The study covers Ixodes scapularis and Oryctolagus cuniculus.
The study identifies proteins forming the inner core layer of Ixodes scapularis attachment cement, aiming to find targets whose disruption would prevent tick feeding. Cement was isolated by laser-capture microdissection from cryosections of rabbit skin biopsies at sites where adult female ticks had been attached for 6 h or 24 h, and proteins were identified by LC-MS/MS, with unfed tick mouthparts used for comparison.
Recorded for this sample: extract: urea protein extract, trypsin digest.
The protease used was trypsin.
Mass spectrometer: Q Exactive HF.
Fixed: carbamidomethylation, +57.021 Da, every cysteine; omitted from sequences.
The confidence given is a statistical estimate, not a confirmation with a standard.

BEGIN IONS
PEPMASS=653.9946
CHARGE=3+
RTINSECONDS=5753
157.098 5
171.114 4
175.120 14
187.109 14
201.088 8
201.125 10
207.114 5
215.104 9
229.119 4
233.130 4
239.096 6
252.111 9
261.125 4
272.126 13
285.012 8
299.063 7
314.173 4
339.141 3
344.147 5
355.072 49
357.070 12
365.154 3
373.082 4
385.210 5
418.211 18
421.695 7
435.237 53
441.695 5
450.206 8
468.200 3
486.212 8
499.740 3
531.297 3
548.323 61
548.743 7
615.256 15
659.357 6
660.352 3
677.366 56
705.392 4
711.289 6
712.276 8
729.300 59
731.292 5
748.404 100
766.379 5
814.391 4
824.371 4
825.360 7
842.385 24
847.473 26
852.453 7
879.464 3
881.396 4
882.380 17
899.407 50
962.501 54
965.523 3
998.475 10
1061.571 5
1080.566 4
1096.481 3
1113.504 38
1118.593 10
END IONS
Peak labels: {"175.120": "y1 +R", "435.237": "y3 +PY", "548.323": "y4 +L", "677.366": "y5 +E", "748.404": "y6 +A", "847.473": "y7 +V", "962.501": "y8 +D", "1061.571": "y9 +V", "1118.593": "y10 +G", "252.111": "b2 +HN", "339.141": "b3 +S", "486.212": "b4 +F", "615.256": "b5 +E", "729.300": "b6 +N", "365.154": "b6(2+)", "842.385": "b7 +L", "421.695": "b7(2+)", "899.407": "b8 +G", "450.206": "b8(2+)", "998.475": "b9 +V", "499.740": "b9(2+)", "1113.504": "b10 +D", "418.211": "y3-NH3", "531.297": "y4-NH3", "659.357": "y5-H2O", "468.200": "b4-H2O", "711.289": "b6-H2O", "712.276": "b6-NH3", "824.371": "b7-H2O", "825.360": "b7-NH3", "881.396": "b8-H2O", "882.380": "b8-NH3", "441.695": "b8-NH3(2+)", "1096.481": "b10-NH3", "548.743": "b10-NH3(2+)", "814.391": "a7", "157.098": "int GV", "171.114": "int LG", "187.109": "int VD-CO", "201.088": "int AE", "215.104": "int VD", "233.130": "int PY-CO", "261.125": "int PY", "272.126": "int GVD", "314.173": "int VDV", "385.210": "int LGVD"}
Putative peptide: HNSFENLGVDVAELPYR
Estimated probability: 0.99
Modified residues: none | Formula: C87H130N24O28 | Monoisotopic mass: 1958.9486 Da | Intensity explained: 85% | Bond coverage: 14 of 16